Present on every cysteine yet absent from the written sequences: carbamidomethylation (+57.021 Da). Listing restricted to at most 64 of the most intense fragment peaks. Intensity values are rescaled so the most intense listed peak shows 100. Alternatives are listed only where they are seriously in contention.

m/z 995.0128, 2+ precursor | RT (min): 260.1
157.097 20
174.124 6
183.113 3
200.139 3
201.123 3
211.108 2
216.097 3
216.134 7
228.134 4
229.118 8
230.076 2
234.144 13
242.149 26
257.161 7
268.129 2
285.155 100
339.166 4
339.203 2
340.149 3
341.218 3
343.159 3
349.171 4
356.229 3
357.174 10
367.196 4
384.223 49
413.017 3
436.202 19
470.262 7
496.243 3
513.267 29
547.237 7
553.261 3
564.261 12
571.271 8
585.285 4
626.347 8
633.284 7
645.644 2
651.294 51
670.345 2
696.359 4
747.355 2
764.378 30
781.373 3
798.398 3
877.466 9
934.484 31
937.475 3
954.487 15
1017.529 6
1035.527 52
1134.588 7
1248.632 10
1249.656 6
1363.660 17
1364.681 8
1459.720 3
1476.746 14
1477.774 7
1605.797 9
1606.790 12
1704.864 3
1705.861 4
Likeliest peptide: [Carbamyl]-LQVELDNVTGLLSQSDSK
ID confidence: 99%
Mods: carbamylation on the N-terminus
Error: +2.4 ppm
Protein: Myosin-9 (MYH9, P35579)
What each peak is: 285.155 [b(2)] | 1035.527 [y(10)] | 651.294 [y(6)] | 384.223 [b(3)] | 934.484 [y(9)] | 764.378 [y(7)] | 513.267 [b(4)] | 157.097 [b(1)] | 436.202 [y(4)] | 1363.660 [y(13)] | 954.487 [b(8)] | 1476.746 [y(14)] | 234.144 [y(2)] | 564.261 [y(5)] | 1606.790 [y(15) isotope] | 357.174 [int QVE] | 1248.632 [y(12)] | 877.466 [y(8)] | 1605.797 [y(15)] | 626.347 [b(5)] | 229.118 [int VE] | 470.262 [int QVEL] | 1134.588 [y(11)] | 257.161 [a(2)] | 633.284 [y(6)-H2O] | 216.134 [y(2)-H2O] | 547.237 [y(5)-NH3] | 1017.529 [y(10)-H2O] | 228.134 [int QV] | 349.171 [y(3)] | 1705.861 [y(16) isotope] | 339.166 [int QVE-H2O] | 367.196 [b(3)-NH3] | 200.139 [int QV-CO] | 1704.864 [y(16)] | 496.243 [b(4)-NH3] | 183.113 [int VT-H2O] | 201.123 [int VT] | 343.159 [int LDN] | 356.229 [a(3)] | 1459.720 [y(14)-NH3] | 216.097 [int SQ] | 747.355 [y(7)-NH3] | 211.108 [int VE-H2O] | 268.129 [b(2)-NH3] | 230.076 [int DN]

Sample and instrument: The sample comes from Homo sapiens. Primary stromal cell lysates mixed with a heavy SILAC spike-in standard, digested, fractionated into about 6 fractions and analysed by LC-MS/MS on a Q Exactive Orbitrap. Proteins were cut into peptides with trypsin. Fragmentation was carried out by HCD.